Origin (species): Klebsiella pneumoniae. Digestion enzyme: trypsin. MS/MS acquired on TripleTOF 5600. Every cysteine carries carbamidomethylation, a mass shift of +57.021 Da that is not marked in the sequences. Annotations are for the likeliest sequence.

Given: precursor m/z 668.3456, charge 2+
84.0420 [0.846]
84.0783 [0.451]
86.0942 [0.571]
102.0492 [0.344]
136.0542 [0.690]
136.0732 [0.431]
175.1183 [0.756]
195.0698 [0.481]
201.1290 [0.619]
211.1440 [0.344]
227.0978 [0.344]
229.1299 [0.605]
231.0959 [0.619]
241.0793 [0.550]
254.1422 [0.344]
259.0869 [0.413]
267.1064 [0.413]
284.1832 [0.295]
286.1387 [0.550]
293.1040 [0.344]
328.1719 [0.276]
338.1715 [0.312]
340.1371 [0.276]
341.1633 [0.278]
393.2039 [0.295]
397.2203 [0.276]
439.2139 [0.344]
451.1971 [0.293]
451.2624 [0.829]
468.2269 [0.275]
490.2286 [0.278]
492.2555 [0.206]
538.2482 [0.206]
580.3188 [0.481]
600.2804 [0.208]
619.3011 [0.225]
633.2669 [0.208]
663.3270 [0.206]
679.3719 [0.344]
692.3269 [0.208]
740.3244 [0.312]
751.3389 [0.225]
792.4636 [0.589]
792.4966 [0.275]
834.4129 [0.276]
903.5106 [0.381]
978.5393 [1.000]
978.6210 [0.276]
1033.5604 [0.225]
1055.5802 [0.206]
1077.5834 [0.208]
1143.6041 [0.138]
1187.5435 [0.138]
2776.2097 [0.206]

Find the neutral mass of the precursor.
Result 1334.677 Da; calc: (m/z − 1.00728) × 2.

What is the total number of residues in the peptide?
11 amino acid residues.

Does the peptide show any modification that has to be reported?
No modifications to list.

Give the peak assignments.
m/z 978.5393: y8
m/z 451.2624: y3
m/z 175.1183: y1
m/z 231.0959: a2
m/z 792.4636: y6
m/z 86.0942: Imm-L/I
m/z 241.0793: b2-H2O
m/z 286.1387: internal-EVG
m/z 580.3188: y4
m/z 136.0732: Imm-Y
m/z 903.5106: y7-H2O
m/z 679.3719: y5
m/z 1077.5834: y9

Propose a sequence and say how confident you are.
EEVGELVEYLR
Confidence: almost certain
Not ruled out: none in contention

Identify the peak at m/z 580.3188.
You are looking at y4 at m/z 580.3188, which corresponds to the last 4 residues (EYLR), charge 1+.